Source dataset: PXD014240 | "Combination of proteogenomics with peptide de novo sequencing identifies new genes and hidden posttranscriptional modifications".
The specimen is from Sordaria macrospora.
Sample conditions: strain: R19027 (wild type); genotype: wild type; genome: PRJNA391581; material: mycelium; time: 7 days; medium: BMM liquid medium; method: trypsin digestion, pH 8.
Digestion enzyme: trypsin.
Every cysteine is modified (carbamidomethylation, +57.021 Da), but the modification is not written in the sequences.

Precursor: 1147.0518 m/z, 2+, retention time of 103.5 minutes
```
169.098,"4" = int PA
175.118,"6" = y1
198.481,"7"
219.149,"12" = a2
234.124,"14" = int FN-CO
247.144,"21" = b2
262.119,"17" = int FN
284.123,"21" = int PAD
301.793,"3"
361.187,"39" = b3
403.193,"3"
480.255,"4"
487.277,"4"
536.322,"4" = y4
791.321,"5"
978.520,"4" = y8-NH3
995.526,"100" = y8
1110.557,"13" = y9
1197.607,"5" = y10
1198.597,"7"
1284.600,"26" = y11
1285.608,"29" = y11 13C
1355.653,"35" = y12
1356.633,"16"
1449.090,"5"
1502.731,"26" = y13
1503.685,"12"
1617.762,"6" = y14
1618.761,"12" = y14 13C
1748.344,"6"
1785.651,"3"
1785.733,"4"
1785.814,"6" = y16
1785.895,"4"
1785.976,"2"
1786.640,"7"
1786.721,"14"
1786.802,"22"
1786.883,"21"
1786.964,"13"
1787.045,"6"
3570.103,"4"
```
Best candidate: VFNFPADFASSDPNFTTLFR [0.99]
Mods: none
Share of listed intensity explained: 70%
Source protein: SHSP domain-containing protein (SMACR_05679, A0A8S8ZEY1)
Location: 2-21
Measured neutral mass: 2292.089 Da